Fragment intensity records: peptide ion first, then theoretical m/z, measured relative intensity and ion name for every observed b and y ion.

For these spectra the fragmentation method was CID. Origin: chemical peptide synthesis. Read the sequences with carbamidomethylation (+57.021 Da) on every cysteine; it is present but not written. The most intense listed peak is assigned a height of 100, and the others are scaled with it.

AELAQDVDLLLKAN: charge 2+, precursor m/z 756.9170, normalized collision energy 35
314.171 (12.0) [b3]
332.193 (58.0) [y3]
385.208 (9.0) [b4]
443.274 (2.0) [y8^2]
445.277 (39.0) [y4]
500.787 (2.0) [y9^2]
513.267 (12.0) [b5]
558.361 (31.0) [y5]
564.817 (4.0) [y10^2]
600.335 (7.0) [y11^2]
628.294 (11.0) [b6]
655.372 (17.0) [b12^2]
656.877 (17.0) [y12^2]
671.445 (23.0) [y6]
690.890 (84.0) [b13^2]
721.398 (7.0) [y13^2]
727.362 (21.0) [b7]
786.472 (33.0) [y7]
842.389 (15.0) [b8]
885.540 (16.0) [y8]
955.473 (27.0) [b9]
1000.567 (27.0) [y9]
1068.557 (56.0) [b10]
1128.626 (18.0) [y10]
1181.641 (100.0) [b11]
1199.663 (15.0) [y11]
1309.736 (25.0) [b12]
1312.747 (5.0) [y12]
1380.773 (12.0) [b13]

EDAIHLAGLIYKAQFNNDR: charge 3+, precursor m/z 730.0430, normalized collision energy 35
245.077 (8.0) [b2]
290.146 (2.0) [y2]
316.114 (6.0) [b3]
333.154 (1.0) [y5^2]
404.189 (1.0) [y3]
404.203 (2.0) [b8^2]
429.198 (2.0) [b4]
432.702 (2.0) [y7^2]
460.745 (1.0) [b9^2]
496.749 (9.0) [y8^2]
517.287 (7.0) [b10^2]
518.232 (10.0) [y4]
566.257 (11.0) [b5]
578.281 (21.0) [y9^2]
598.819 (8.0) [b11^2]
634.823 (10.0) [y10^2]
662.867 (21.0) [b12^2]
665.300 (29.0) [y5]
679.341 (15.0) [b6]
691.365 (7.0) [y11^2]
698.385 (14.0) [b13^2]
719.875 (36.0) [y12^2]
750.378 (9.0) [b7]
755.394 (42.0) [y13^2]
762.414 (5.0) [b14^2]
793.359 (25.0) [y6]
807.400 (8.0) [b8]
811.936 (70.0) [y14^2]
835.949 (7.0) [b15^2]
864.396 (62.0) [y7]
880.466 (100.0) [y15^2]
892.970 (3.0) [b16^2]
920.484 (12.0) [b9]
937.008 (5.0) [y16^2]
949.992 (2.0) [b17^2]
972.526 (21.0) [y17^2]
992.491 (10.0) [y8]
1007.505 (17.0) [b18^2]
1030.040 (1.0) [y18^2]
1033.568 (14.0) [b10]
1155.554 (6.0) [y9]
1196.631 (8.0) [b11]
1268.638 (2.0) [y10]
1324.726 (1.0) [b12]

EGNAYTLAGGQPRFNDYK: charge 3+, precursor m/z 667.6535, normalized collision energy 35
310.176 (7.0) [y2]
372.151 (3.0) [b4]
470.238 (4.0) [y7^2]
534.267 (5.0) [y8^2]
535.215 (4.0) [b5]
539.246 (3.0) [y4]
562.778 (13.0) [y9^2]
591.289 (47.0) [y10^2]
626.807 (27.0) [y11^2]
636.262 (5.0) [b6]
658.323 (22.0) [b13^2]
683.349 (34.0) [y12^2]
731.857 (4.0) [b14^2]
733.873 (100.0) [y13^2]
749.346 (1.0) [b7]
788.879 (1.0) [b15^2]
815.405 (63.0) [y14^2]
820.384 (2.0) [b8]
842.416 (2.0) [y6]
846.392 (9.0) [b16^2]
850.923 (8.0) [y15^2]
907.945 (8.0) [y16^2]
927.924 (3.0) [b17^2]
936.455 (2.0) [y17^2]

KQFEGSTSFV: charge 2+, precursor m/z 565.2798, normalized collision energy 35
257.161 (3.1) [b2]
265.155 (41.5) [y2]
352.187 (9.2) [y3]
404.229 (18.5) [b3]
433.206 (6.2) [b8^2]
453.234 (16.9) [y4]
506.740 (100.0) [b9^2]
533.272 (41.5) [b4]
540.266 (4.6) [y5]
590.293 (7.7) [b5]
597.288 (18.5) [y6]
677.325 (24.6) [b6]
726.330 (15.4) [y7]
778.373 (26.1) [b7]
865.405 (72.3) [b8]
873.399 (12.3) [y8]
1012.473 (63.1) [b9]

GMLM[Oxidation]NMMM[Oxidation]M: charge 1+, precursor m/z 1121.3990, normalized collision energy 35
428.134 (7.0) [y3]
449.189 (7.0) [b4]
559.175 (7.0) [y4]
563.232 (5.0) [b5]
673.218 (22.0) [y5]
694.272 (35.0) [b6]
820.253 (23.0) [y6]
825.313 (51.0) [b7]
933.337 (57.0) [y7]
972.348 (100.0) [b8]
1064.378 (2.0) [y8]

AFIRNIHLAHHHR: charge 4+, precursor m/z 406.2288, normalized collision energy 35
156.593 (2.0) [y2^2]
175.119 (15.0) [y1]
219.113 (5.0) [b2]
225.122 (32.0) [y3^2]
257.477 (1.0) [y6^3]
293.651 (5.0) [y4^2]
303.163 (9.0) [y7^3]
312.178 (18.0) [y2]
322.527 (2.0) [b8^3]
329.170 (5.0) [y5^2]
332.197 (1.0) [b3]
340.858 (3.0) [y8^3]
358.216 (2.0) [b6^2]
385.712 (28.0) [y6^2]
391.893 (7.0) [b10^3]
426.746 (7.0) [b7^2]
430.906 (5.0) [y10^3]
437.579 (4.0) [b11^3]
449.237 (8.0) [y3]
454.242 (20.0) [y7^2]
468.601 (100.0) [y11^3]
483.288 (8.0) [b8^2]
488.298 (2.0) [b4]
517.624 (38.0) [y12^3]
518.806 (9.0) [b9^2]
567.805 (3.0) [y9^2]
586.296 (3.0) [y4]
587.336 (27.0) [b10^2]
602.341 (4.0) [b5]
655.865 (10.0) [b11^2]
657.333 (6.0) [y5]
715.425 (5.0) [b6]
965.568 (1.0) [b8]
1036.605 (3.0) [b9]

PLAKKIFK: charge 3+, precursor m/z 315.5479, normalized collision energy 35
147.113 (10.4) [y1]
204.136 (4.2) [y3^2]
205.642 (8.3) [b4^2]
211.144 (20.8) [b2]
268.184 (31.2) [y4^2]
269.689 (41.7) [b5^2]
282.181 (12.5) [b3]
294.181 (20.8) [y2]
326.231 (10.4) [b6^2]
332.231 (4.2) [y5^2]
367.750 (58.3) [y6^2]
399.765 (18.8) [b7^2]
407.265 (33.3) [y3]
410.276 (12.5) [b4]
424.292 (100.0) [y7^2]
535.360 (8.3) [y4]

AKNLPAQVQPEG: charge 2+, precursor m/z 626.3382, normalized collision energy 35
200.139 (1.0) [b2]
205.082 (2.0) [y2]
302.135 (61.0) [y3]
411.745 (14.0) [b8^2]
427.266 (33.0) [b4]
430.193 (22.0) [y4]
475.775 (3.0) [b9^2]
524.319 (16.0) [b5]
529.262 (9.0) [y5]
588.822 (23.0) [b11^2]
590.820 (6.0) [y11^2]
595.356 (18.0) [b6]
657.320 (6.0) [y6]
723.415 (12.0) [b7]
728.357 (4.0) [y7]
822.483 (41.0) [b8]
825.410 (68.0) [y8]
938.494 (1.0) [y9]
950.542 (100.0) [b9]
1052.537 (7.0) [y10]

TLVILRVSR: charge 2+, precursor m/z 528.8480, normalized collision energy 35
175.119 (27.6) [y1]
215.139 (37.9) [b2]
262.151 (6.9) [y2]
314.207 (24.1) [b3]
315.706 (6.9) [y5^2]
361.219 (13.8) [y3]
372.248 (10.3) [y6^2]
398.276 (3.4) [b7^2]
421.782 (34.5) [y7^2]
427.292 (13.8) [b4]
441.792 (100.0) [b8^2]
478.324 (24.1) [y8^2]
517.320 (31.0) [y4]
540.376 (6.9) [b5]
630.405 (13.8) [y5]
696.477 (17.2) [b6]
743.489 (17.2) [y6]
795.545 (6.9) [b7]
842.557 (10.3) [y7]
882.577 (51.7) [b8]

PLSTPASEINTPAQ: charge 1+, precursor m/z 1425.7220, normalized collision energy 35
530.257 (2.1) [y5]
567.314 (3.1) [b6]
643.341 (2.1) [y6]
772.384 (2.1) [y7]
783.388 (15.5) [b8]
859.416 (5.2) [y8]
896.472 (36.1) [b9]
930.453 (2.1) [y9]
1010.515 (43.3) [b10]
1027.505 (56.7) [y10]
1111.563 (100.0) [b11]
1128.553 (11.3) [y11]
1208.616 (4.1) [b12]
1215.585 (7.2) [y12]
1279.653 (37.1) [b13]
1328.669 (1.0) [y13]

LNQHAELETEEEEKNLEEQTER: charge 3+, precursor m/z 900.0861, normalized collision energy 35
356.193 (2.0) [b3]
405.209 (3.0) [y3]
493.252 (7.0) [b4]
533.268 (9.0) [y4]
564.289 (9.0) [b5]
573.791 (9.0) [y9^2]
583.278 (2.0) [b10^2]
638.312 (10.0) [y10^2]
647.799 (1.0) [b11^2]
662.310 (21.0) [y5]
693.331 (12.0) [b6]
702.834 (3.0) [y11^2]
712.320 (2.0) [b12^2]
767.355 (13.0) [y12^2]
776.842 (3.0) [b13^2]
791.353 (26.0) [y6]
806.416 (10.0) [b7]
831.876 (8.0) [y13^2]
840.889 (6.0) [b14^2]
882.400 (32.0) [y14^2]
904.437 (8.0) [y7]
935.458 (11.0) [b8]
946.921 (14.0) [y15^2]
954.453 (9.0) [b16^2]
1003.463 (29.0) [y16^2]
1018.480 (59.0) [y8]
1018.974 (31.0) [b17^2]
1036.506 (5.0) [b9]
1067.985 (47.0) [y17^2]
1083.495 (7.0) [b18^2]
1103.503 (100.0) [y18^2]
1146.575 (11.0) [y9]
1147.525 (11.0) [b19^2]
1165.548 (8.0) [b10]
1172.033 (88.0) [y19^2]
1198.048 (2.0) [b20^2]
1236.062 (11.0) [y20^2]
1262.570 (5.0) [b21^2]
1275.618 (10.0) [y10]
1293.083 (1.0) [y21^2]
1294.591 (8.0) [b11]
1404.660 (4.0) [y11]
1423.634 (7.0) [b12]
1533.703 (2.0) [y12]
1552.676 (9.0) [b13]
1680.771 (1.0) [b14]

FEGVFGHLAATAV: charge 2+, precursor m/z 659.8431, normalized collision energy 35
189.123 (3.4) [y2]
277.118 (5.6) [b2]
290.171 (6.7) [y3]
334.140 (3.4) [b3]
361.208 (6.7) [y4]
432.245 (2.2) [y5]
433.208 (7.9) [b4]
515.261 (3.4) [b10^2]
521.788 (2.2) [y11^2]
545.329 (5.6) [y6]
565.785 (55.1) [b11^2]
580.277 (7.9) [b5]
586.309 (2.2) [y12^2]
601.304 (100.0) [b12^2]
637.298 (11.2) [b6]
682.388 (1.1) [y7]
739.410 (7.9) [y8]
774.357 (2.2) [b7]
886.478 (20.2) [y9]
887.441 (16.9) [b8]
958.478 (20.2) [b9]
985.547 (1.1) [y10]
1029.515 (31.5) [b10]
1042.568 (11.2) [y11]
1130.563 (32.6) [b11]
1201.600 (3.4) [b12]

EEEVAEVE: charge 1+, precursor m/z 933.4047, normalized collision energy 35
388.135 (2.0) [b3]
447.209 (2.0) [y4]
487.203 (2.0) [b4]
546.277 (2.0) [y5]
558.241 (7.0) [b5]
675.320 (2.0) [y6]
687.283 (35.0) [b6]
786.352 (100.0) [b7]
804.362 (1.0) [y7]